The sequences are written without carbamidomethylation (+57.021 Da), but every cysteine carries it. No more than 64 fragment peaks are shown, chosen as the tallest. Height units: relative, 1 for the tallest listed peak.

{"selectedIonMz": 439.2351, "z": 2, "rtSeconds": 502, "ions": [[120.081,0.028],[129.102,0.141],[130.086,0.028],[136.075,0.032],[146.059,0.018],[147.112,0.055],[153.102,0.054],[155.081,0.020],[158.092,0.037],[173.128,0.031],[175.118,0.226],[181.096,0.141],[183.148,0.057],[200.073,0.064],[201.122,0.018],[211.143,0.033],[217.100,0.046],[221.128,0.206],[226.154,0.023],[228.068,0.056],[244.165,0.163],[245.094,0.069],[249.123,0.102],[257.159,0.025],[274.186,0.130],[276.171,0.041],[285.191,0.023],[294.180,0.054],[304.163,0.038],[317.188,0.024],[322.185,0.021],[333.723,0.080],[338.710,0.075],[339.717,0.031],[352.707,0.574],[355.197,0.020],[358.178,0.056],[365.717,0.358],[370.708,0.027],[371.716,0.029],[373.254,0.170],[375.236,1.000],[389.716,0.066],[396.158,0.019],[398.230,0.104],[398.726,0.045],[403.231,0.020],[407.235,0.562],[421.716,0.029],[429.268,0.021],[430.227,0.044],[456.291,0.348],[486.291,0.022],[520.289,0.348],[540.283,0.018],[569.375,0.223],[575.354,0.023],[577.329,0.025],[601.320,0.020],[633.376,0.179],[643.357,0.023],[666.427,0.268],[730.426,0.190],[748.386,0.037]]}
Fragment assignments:
y1 +R 175.118
y2 +V 274.186
y3 +V 373.254
y4 +M(+15.99) 520.289
y5 +L 633.376
y5++ 317.188
y6 +P 730.426
y6++ 365.717
b2 +M(+15.99)P 245.094
b3 +L 358.178
y1-NH3 158.092
y2-NH3 257.159
y4-CH4SO 456.291
y5-CH4SO 569.375
y5-CH4SO++ 285.191
y6-CH4SO 666.427
b2-CH4SO 181.096
b3-CH4SO 294.180
b5-CH4SO 540.283
a2 217.100
p-CH4SO++ 407.235
p-H2O++ 430.227
Proposed peptide: M(+15.99)PLM(+15.99)VVR
Probability correct: 0.99
Mods: oxidation on M1 and oxidation on M4 | Explained intensity: 50% | Taxon: Dictyostelium discoideum | Neutral mass: 876.456 Da | Residues the ladder does not order: none

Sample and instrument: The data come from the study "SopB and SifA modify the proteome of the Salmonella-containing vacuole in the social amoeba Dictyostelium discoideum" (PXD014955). Species in the dataset: Dictyostelium discoideum and Salmonella enterica subsp. enterica serovar Typhimurium str. 14028S. Recorded for this sample: fraction: gel slice 5. Enzyme used for proteolysis: trypsin. For these measurements the instrument was Q Exactive and fragmentation was done by HCD.